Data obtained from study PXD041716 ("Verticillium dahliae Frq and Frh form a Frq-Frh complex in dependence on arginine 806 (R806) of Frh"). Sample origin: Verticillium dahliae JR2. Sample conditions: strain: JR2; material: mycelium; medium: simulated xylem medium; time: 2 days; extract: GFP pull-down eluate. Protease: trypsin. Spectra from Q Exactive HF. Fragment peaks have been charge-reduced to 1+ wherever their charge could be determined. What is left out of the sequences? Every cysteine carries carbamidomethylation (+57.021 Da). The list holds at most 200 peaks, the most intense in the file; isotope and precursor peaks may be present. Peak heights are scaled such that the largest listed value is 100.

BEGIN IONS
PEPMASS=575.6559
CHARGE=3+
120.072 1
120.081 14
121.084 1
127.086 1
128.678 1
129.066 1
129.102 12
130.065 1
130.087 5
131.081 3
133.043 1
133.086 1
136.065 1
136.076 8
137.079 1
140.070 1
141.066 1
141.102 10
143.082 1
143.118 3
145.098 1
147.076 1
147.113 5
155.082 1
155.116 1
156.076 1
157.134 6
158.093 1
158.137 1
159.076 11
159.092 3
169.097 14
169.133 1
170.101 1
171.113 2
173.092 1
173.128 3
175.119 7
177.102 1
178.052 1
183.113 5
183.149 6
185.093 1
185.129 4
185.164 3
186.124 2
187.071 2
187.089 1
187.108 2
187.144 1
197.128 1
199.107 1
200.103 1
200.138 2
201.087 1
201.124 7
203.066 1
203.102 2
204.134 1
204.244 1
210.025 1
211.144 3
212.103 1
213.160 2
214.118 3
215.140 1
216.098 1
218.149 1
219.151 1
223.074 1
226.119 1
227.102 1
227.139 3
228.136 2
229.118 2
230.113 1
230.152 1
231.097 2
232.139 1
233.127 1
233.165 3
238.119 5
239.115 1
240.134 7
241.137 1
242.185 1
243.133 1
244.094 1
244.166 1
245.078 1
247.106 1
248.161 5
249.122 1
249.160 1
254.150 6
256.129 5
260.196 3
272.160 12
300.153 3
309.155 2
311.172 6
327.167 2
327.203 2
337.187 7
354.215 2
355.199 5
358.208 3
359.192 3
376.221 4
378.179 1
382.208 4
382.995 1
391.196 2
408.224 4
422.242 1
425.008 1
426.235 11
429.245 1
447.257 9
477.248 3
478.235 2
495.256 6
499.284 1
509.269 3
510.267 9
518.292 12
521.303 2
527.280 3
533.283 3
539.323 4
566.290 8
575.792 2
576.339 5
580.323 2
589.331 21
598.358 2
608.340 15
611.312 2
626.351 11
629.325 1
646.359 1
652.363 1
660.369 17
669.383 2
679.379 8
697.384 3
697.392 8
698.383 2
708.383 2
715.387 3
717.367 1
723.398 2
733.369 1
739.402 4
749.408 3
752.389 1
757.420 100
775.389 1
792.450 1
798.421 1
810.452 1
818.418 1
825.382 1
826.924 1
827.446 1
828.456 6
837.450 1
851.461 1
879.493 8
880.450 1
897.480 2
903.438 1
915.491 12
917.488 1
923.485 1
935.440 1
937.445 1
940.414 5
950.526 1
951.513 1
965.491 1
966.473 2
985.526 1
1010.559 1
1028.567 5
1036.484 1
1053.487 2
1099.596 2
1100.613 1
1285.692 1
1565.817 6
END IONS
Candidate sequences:
#1 TGLPASVALSAPAAAAQTK (confidence 99%)
Monoisotopic mass: 1723.9468 Da | Precursor error: -0.6 ppm | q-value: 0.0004 | Observed mass: 1723.946 Da
Peak annotations: 129.102 is y1-H2O, 130.087 is y1-NH3, 131.081 is a2, 141.066 is b2-H2O, 141.102 is internal PA-CO, 143.082 is internal AA, 143.118 is internal GL-CO, 147.113 is y1, 157.134 is internal AL-CO, 158.137 is internal AL-CO isotope, 159.076 is b2, 169.097 is internal PA, 170.101 is internal PA isotope, 171.113 is internal GL, 173.128 is internal LS-CO, 183.113 is internal LS-H2O, 183.149 is internal LP-CO, 185.129 is internal AL, 187.108 is internal SV, 200.103 is internal AQ, 201.124 is internal LS, 211.144 is internal LP, 212.103 is internal QT-H2O, 214.118 is internal AAA, 230.113 is internal QT, 230.152 is y2-H2O, 238.119 is internal PAS-H2O, 240.134 is internal APA, 241.137 is internal APA isotope, 244.166 is a3, 248.161 is y2, 254.150 is b3-H2O, 256.129 is internal PAS, 272.160 is b3, 311.172 is internal APAA, 327.167 is internal SAPA, 355.199 is internal PASV, 358.208 is y3-H2O, 359.192 is y3-NH3, 376.221 is y3, 382.208 is internal PAAAA, 422.242 is b5-H2O, 426.235 is internal PASVA, 429.245 is y4-H2O, 447.257 is y4, 499.284 is a6, 509.269 is b6-H2O, 510.267 is internal PAAAAQ, 518.292 is y5, 527.280 is b6, 589.331 is y6, 598.358 is a7, 608.340 is b7-H2O, 626.351 is b7, 660.369 is y7, 679.379 is b8-H2O, 697.392 is b8, 739.402 is y8-H2O, 757.420 is y8, 810.452 is y9-H2O, 828.456 is y9, 879.493 is b10-H2O, 897.480 is y10-H2O, 915.491 is y10, 950.526 is b11-H2O, 1010.559 is y11-H2O, 1028.567 is y11